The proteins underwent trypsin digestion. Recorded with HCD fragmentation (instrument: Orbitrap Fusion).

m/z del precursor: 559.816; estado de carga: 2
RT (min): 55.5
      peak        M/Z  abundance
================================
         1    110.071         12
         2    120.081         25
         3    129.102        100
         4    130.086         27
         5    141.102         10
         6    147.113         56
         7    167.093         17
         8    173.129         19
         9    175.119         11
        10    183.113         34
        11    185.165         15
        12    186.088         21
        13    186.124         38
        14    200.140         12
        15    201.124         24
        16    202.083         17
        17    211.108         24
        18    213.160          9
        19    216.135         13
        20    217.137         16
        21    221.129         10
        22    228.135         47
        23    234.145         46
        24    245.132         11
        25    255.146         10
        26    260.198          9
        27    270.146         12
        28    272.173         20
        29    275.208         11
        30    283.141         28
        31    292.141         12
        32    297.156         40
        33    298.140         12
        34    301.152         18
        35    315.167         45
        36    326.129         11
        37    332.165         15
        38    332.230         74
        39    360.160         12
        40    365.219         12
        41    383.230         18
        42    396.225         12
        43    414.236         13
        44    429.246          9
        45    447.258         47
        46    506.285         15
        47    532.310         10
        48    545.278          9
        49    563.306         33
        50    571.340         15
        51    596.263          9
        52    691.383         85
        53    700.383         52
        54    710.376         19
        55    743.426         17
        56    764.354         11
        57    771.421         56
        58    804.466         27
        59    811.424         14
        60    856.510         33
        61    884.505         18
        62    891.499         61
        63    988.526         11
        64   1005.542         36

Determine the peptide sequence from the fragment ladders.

Taking the precursor at m/z 559.816 with its charge of 2+, we get a neutral mass of 1117.617 Da.

y ions in order from the C-terminus, measured from water plus a proton (19.018):
y1 147.113: +128.095 = K
y2 275.208: +128.095 = K
y3 332.230: +57.022 = G
y4 447.258: +115.028 = D
y6 691.383: +244.125 = a gap consistent with F + P, or L/I + M
y7 804.466: +113.083 = L/I
y8 891.499: +87.033 = S
y9 1005.542: +114.043 = N
MH+ exceeds the last y ion by 113.08, corresponding to L/I

b ladder, starting at 1.007 for a proton, read from the N-terminus:
b2 228.135: +227.128 = a gap consistent with A + R, or L/I + N, or Q + V
b3 315.167: +87.032 = S

These steps get as far as LNSL(244.125 Da)DGKK, leaving the gaps open. L stands for leucine or isoleucine, which have the same mass.

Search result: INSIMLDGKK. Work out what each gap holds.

244.125: ML, 244.125 by calculation
Peptide mass: 1117.617 Da (calculated).

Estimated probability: 0.99
Fragment annotation: y_1 = 147.113, y_2 = 275.208, y_3 = 332.230, y_4 = 447.258, y_6 = 691.383, y_7 = 804.466, y_8 = 891.499, y_9 = 1005.542, b_2 = 228.135, b_3 = 315.167, y_1-H2O = 129.102, y_1-NH3 = 130.086, y_4-H2O = 429.246, b_2-NH3 = 211.108, b_3-H2O = 297.156, b_3-NH3 = 298.140, a_2 = 200.140, DGK internal = 301.152, SIM internal = 332.165, MLD internal = 360.160, LDGK internal = 414.236